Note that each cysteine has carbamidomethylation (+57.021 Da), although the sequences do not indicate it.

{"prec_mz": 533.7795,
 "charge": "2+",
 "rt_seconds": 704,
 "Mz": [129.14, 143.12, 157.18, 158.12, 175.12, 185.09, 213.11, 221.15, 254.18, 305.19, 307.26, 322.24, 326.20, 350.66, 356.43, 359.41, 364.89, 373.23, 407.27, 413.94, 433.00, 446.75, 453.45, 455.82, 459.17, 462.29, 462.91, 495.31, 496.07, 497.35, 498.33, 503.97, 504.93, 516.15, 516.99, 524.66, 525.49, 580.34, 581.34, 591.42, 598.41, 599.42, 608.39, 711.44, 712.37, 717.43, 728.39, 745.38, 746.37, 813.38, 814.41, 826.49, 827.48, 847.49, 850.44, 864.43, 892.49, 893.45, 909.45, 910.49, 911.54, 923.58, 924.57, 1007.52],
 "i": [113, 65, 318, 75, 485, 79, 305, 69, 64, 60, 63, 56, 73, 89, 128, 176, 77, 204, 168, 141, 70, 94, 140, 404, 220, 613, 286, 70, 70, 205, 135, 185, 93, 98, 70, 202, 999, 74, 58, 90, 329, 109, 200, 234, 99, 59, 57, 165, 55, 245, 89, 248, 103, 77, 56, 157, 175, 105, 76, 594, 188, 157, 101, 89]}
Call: RPPQEHFR
Est. probability: 99%
Also possible: none
Modifications: none
Formula: C47H71N17O12
Theoretical neutral mass: 1065.5468 Da
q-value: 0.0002
Protein match: RNA-binding protein 12B (RBM12B, Q8IXT5)
Species: Homo sapiens
Neutral mass: 1065.544 Da
Residues whose order the peaks leave open: P3-E5
Ions assigned: y1 175.12, y2 322.24, y3 459.17, y6 813.38, y6(2+) 407.27, y7 910.49, y7(2+) 455.82, b2 254.18, b5 608.39, b6 745.38, b6(2+) 373.23, b7 892.49, y1-H2O 157.18, y2-NH3 305.19, b4-NH3 462.29, b6-NH3 728.39, a1 129.14, a5 580.34, a6 717.43, a7 864.43, b7(2+) or y7-H2O(2+) 446.75, precursor-H2O(2+) 524.66, b6 iso1 746.37, y6 iso1 814.41, y7 iso1 911.54

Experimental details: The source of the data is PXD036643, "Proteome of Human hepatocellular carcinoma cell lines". Biological source: Homo sapiens. Conditions of this sample: run type: fraction series; strain: HCCLM3; material: cultured cells; health: hepatocellular carcinoma; medium: DMEM with 10% fetal bovine serum; extract: whole-cell lysate tryptic peptides, high-pH reversed-phase fractionated; fraction: 3. Digest: trypsin. Instrument: Q Exactive HF (fragmentation by HCD). Fragment tolerance: 0.5 m/z.